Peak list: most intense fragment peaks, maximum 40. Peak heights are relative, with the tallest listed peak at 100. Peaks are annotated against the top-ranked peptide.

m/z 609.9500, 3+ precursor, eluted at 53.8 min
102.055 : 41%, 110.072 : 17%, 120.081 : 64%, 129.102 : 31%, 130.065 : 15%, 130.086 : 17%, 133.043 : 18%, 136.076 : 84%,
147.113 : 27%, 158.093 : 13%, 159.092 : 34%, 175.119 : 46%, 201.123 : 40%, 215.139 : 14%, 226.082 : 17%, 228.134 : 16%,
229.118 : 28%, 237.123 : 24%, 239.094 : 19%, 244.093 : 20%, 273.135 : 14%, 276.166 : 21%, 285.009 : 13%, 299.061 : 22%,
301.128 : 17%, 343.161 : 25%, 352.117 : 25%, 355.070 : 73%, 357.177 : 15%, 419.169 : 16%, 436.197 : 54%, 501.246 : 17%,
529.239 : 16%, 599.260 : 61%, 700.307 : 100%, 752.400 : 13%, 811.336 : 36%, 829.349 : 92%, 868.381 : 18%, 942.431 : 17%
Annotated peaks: 175.12 is y1 +R, 276.17 is y2 +T, 436.20 is y3 +C[+57.0215], 599.26 is y4 +Y, 700.31 is y5 +T, 829.35 is y6 +E, 942.43 is y7 +L, 229.12 is b2 +LD, 343.16 is b3 +N, 529.24 is b4 +W, 158.09 is y1-NH3, 419.17 is y3-NH3, 811.34 is y6-H2O, 868.38 is b7-NH3, 201.12 is a2, 501.25 is a4, 226.08 is internal NE-H2O, 228.13 is internal LN, 244.09 is internal NE, 273.14 is internal NW-CO, 301.13 is internal NW, 357.18 is internal LNE, 102.06 is immonium E, 133.04 is immonium C(cam), 136.08 is immonium Y, 159.09 is immonium W
Best candidate: LDNWLNELETYC[+57.0215]TR selected as M+1 (85%)
Modified residues: carbamidomethylation on C12; Elemental formula: C79H119N21O27S; Calculated monoisotopic mass: 1825.8305 Da; Intensity explained: 70%; Backbone bonds with an ion: 10 of 13; Protein match: Ras-related protein Rab-18 (RAB18, Q9NP72); Protein's organism: Homo sapiens; Precursor neutral mass: 1826.828 Da (M+1 peak)

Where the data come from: Species sampled: Homo sapiens. The sample: material: ejaculated spermatozoa. The proteins underwent trypsin digestion. Fragmentation was done with HCD.